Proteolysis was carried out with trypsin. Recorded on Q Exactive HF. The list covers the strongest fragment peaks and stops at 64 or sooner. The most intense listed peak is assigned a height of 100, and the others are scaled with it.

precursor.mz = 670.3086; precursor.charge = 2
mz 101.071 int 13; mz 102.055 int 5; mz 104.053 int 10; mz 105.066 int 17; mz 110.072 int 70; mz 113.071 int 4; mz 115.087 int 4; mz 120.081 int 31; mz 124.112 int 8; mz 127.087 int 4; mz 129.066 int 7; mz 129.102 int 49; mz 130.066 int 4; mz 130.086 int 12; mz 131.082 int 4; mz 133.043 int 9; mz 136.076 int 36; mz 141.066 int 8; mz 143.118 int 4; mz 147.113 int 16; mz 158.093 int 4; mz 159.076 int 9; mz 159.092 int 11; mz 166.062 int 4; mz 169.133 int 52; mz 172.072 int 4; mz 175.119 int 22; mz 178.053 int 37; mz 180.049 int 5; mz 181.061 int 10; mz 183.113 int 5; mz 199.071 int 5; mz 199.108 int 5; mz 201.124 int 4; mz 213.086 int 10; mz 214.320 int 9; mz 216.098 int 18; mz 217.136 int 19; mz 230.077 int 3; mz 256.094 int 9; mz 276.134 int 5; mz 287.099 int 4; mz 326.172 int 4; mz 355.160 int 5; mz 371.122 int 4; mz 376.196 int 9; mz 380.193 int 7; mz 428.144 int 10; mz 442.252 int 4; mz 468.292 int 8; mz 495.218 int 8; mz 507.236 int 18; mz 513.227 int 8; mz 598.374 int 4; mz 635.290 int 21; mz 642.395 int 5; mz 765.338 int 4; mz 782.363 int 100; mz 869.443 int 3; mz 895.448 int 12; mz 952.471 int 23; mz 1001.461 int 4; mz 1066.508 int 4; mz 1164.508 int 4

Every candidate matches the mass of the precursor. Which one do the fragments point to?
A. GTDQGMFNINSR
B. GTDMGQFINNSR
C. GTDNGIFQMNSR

Answer: C (GTDNGIFQMNSR).

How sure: 0.99
Interpreted peaks: {"y6": 782.363, "imm(F)": 120.081, "y8": 952.471, "y1": 175.119, "y5": 635.290, "y4": 507.236, "imm(Q)": 101.071, "y7": 895.448, "b5-NH3": 428.144, "imm(M)": 104.053, "b2": 159.076, "b3-H2O": 256.094, "y3": 376.196, "b2-H2O": 141.066, "y10-NH3": 1164.508, "a2": 131.082, "int(DNG)": 287.099, "y6-NH3": 765.338, "y1-NH3": 158.093, "b4-NH3": 371.122, "y9": 1066.508}